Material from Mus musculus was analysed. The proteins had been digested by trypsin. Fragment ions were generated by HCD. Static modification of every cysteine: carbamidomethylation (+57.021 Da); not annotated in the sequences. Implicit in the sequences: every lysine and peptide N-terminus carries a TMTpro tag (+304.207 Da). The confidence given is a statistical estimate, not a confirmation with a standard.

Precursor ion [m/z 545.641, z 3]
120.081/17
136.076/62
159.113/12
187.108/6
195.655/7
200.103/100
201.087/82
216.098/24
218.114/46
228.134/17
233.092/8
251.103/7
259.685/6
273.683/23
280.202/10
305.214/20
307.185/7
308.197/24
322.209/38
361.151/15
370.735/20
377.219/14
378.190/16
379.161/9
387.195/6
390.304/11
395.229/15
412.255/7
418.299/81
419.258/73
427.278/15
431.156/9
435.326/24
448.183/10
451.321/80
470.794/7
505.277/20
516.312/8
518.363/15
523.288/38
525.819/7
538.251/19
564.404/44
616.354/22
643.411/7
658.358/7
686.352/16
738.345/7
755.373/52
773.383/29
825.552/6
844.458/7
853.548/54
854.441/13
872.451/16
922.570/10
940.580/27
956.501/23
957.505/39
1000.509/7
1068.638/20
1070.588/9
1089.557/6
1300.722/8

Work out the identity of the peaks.
200.103 y2-H2O; 201.087 y2-NH3; 418.299 b1; 136.076 immonium Y; 853.548 b5; 218.114 y2; 523.288 internal-PPLSQ; 940.580 b6; 308.197 internal-PPL; 1068.638 b7; 305.214 cleaved tag; 686.352 internal-PPLSQY; 395.229 internal-PPLS; 361.151 internal-SQY-H2O; 518.363 a2; 390.304 a1; 922.570 b6-H2O; 379.161 internal-SQY; 1300.722 b9-H2O; 643.411 b3; 1089.557 y10; 825.552 a5

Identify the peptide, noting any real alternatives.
{"LQPPLSQYSVQA": "confident, 99%"}

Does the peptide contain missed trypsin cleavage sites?
Missed sites: 0.

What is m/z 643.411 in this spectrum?
The peak at m/z 643.411 belongs to b3, i.e. the first 3 residues (LQP), charge 1+.

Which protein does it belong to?
Tenascin-R (Tnr, Q8BYI9), residues 552 to 563.